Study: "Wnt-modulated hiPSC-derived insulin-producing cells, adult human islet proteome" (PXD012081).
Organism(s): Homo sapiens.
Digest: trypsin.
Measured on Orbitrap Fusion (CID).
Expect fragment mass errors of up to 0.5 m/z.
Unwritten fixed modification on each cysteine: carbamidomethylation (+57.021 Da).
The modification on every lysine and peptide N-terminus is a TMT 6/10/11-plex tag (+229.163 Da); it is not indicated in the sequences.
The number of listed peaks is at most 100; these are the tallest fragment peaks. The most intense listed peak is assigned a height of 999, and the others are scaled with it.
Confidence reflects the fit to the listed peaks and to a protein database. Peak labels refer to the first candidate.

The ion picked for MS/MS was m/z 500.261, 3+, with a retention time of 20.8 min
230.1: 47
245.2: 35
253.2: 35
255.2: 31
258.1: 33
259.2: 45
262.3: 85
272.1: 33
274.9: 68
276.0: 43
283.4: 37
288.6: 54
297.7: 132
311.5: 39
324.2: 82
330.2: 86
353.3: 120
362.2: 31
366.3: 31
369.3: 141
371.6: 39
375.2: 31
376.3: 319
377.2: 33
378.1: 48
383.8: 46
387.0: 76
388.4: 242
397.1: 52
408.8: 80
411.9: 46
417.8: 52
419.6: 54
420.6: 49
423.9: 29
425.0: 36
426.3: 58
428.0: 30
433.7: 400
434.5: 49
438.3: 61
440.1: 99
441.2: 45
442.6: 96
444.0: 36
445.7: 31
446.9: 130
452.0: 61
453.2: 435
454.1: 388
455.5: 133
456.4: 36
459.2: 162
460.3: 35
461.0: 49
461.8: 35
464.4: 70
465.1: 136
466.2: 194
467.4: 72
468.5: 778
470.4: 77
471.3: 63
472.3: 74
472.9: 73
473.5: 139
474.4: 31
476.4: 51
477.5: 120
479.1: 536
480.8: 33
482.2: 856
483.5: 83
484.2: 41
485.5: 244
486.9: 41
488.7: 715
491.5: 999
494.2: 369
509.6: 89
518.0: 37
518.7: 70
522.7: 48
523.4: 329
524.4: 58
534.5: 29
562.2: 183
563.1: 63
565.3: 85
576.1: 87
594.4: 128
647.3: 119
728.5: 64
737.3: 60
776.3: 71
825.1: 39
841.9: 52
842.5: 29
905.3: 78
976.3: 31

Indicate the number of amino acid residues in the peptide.
Its length is 9 residues.

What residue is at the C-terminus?
K, that is, lysine.

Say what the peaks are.
262.3 -> y2++, 297.7 -> y3++, 324.2 -> b4++, 330.2 -> a1, 353.3 -> y4-H2O++, 376.3 -> y1, 377.2 -> y1 isotope, 453.2 -> b6++, 488.7 -> b7++, 494.2 -> prec-H2O+++, 523.4 -> y2, 524.4 -> y2 isotope, 576.1 -> b3, 594.4 -> y3, 647.3 -> b4

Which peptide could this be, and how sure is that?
{"QM[Oxidation]AAEEAM[Oxidation]K": "high"}

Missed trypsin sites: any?
Zero missed sites.